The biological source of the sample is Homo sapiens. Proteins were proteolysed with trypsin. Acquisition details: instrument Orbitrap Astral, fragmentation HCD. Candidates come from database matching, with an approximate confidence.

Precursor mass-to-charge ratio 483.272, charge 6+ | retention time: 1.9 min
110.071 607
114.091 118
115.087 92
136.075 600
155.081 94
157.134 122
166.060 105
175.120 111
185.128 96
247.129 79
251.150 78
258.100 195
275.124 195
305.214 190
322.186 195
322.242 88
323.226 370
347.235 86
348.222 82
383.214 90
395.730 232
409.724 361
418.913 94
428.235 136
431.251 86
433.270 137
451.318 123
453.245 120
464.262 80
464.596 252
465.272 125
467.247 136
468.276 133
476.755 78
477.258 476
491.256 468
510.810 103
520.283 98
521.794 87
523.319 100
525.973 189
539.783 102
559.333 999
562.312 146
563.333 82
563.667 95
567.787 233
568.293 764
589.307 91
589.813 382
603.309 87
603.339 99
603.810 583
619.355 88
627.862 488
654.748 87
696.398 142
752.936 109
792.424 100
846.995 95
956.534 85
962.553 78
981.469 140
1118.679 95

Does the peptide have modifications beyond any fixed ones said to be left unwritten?
Yes, namely a TMTpro tag on the N-terminus and a TMTpro tag on K19.

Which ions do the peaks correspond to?
175.120 = y1+, 510.810 = y6++, 559.333 = y7++, 627.862 = y8++, 418.913 = y8+++, 696.398 = y9++, 464.596 = y9+++, 752.936 = y10++, 525.973 = y11+++, 563.667 = y12+++, 409.724 = b4++, 491.256 = b5++, 539.783 = b6++, 568.293 = b7++, 603.810 = b8++, 619.355 = y8-NH3++, 155.081 = int PG, 157.134 = int AI-CO, 185.128 = int AI, 247.129 = int HH-CO, 251.150 = int IH, 275.124 = int HH, 322.186 = int AIH, 523.319 = int PGAIAI, 110.071 = imm. H, 136.075 = imm. Y, 305.214 = cleaved tag

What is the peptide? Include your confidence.
  (+304.21)-RDQNYPGAIAIHHPNVAEK(+304.21)R | very strong

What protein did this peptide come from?
Protease 1 (P15636, Achromobacter lyticus), residues 342 to 361.

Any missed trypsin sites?
The enzyme failed to cut after R1 and K19, giving a count of 2.